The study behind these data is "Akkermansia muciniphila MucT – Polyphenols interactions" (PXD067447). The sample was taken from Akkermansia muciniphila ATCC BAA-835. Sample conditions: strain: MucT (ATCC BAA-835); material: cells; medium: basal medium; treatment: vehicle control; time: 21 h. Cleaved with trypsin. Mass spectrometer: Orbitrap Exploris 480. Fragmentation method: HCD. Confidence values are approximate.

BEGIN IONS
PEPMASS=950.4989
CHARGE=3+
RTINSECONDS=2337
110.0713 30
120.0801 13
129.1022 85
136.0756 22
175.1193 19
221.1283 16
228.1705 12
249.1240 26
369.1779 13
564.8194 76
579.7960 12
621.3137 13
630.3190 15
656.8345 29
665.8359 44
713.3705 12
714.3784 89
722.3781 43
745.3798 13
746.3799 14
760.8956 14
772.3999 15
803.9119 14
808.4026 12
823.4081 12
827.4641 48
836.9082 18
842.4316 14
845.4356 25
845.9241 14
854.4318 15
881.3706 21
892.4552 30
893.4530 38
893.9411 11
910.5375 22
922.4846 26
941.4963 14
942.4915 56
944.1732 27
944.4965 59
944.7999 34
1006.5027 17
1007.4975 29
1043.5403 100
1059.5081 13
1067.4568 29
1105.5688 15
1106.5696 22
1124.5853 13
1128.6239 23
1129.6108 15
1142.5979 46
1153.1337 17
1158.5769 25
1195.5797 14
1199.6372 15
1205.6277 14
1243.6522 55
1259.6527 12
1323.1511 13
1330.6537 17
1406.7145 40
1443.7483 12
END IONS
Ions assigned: y9 at 1043.5403; y6 at 714.3784; prec-H2O^3 at 944.4965; y8 at 942.4915; y11 at 1243.6522; y7 at 827.4641; y10 at 1142.5979; b13^2 at 665.8359; b14^2 at 722.3781; y12 at 1406.7145; prec-NH3^3 at 944.7999; b13-H2O^2 at 656.8345; y17-H2O^2 at 922.4846; b16-H2O^2 at 845.4356; b11 at 1158.5769; Imm-Y at 136.0756; y1 at 175.1193; b13 at 1330.6537; b16^2 at 854.4318; b12^2 at 630.3190; b15^2 at 803.9119; y22-H2O^2 at 1195.5797; b16-NH3^2 at 845.9241; b12-H2O^2 at 621.3137; y10-H2O at 1124.5853; b10 at 1059.5081; b11^2 at 579.7960; b14-H2O^2 at 713.3705; b14 at 1443.7483
First choice: KLAEKGDMDAVTALYTVTDLPEAELR (0.90)
Chemical formula: C124H205N31O43S
Calculated monoisotopic mass: 2848.4528 Da
Cleavages seen: 12 of 25
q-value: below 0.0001
Observed mass: 2848.475 Da